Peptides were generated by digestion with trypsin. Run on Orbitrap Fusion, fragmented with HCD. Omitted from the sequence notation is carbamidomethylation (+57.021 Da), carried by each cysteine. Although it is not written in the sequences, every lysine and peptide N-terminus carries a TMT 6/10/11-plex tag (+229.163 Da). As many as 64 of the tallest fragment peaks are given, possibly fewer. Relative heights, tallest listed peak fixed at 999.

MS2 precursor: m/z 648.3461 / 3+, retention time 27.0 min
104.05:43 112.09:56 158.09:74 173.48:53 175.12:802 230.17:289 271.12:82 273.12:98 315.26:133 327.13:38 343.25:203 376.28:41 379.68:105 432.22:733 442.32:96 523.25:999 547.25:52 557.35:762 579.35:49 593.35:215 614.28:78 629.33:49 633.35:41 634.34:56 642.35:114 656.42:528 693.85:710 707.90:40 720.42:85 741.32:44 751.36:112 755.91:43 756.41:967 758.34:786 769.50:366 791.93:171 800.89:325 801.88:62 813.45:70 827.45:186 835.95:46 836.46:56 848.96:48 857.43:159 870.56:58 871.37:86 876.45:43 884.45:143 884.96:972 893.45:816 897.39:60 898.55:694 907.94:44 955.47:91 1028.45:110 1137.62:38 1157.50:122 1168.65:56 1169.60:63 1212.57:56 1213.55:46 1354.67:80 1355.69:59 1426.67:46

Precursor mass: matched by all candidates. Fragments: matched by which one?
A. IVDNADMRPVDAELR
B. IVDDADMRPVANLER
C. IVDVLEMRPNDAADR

C; IVDVLEMRPNDAADR. Tally of matched b and y ions: 8 for A, 8 for B and 20 for C.

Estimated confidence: 99%
Peak annotations:
y1 +R 175.12
y4 +AAD 432.22
y5 +D 547.25
y7 +PN 758.34
y7²⁺ 379.68
y9²⁺ +MR 523.25
y12²⁺ +VLE 693.85
y13²⁺ +D 751.36
y14²⁺ +V 800.89
b1 +I 343.25
b2 +V 442.32
b3 +D 557.35
b4 +V 656.42
b5 +L 769.50
b6 +E 898.55
b8²⁺ +MR 593.35
b11²⁺ +PND 756.41
b12²⁺ +A 791.93
b13²⁺ +A 827.45
b14²⁺ +D 884.96
y1-NH3 158.09
y2-NH3 273.12
y7-NH3 741.32
y10-NH3 1157.50
b14-NH3²⁺ 876.45
a1 315.26
precursor-H2O³⁺ 642.35
int PND 327.13
immonium M 104.05
immonium R-NH3 112.09
whole tag 230.17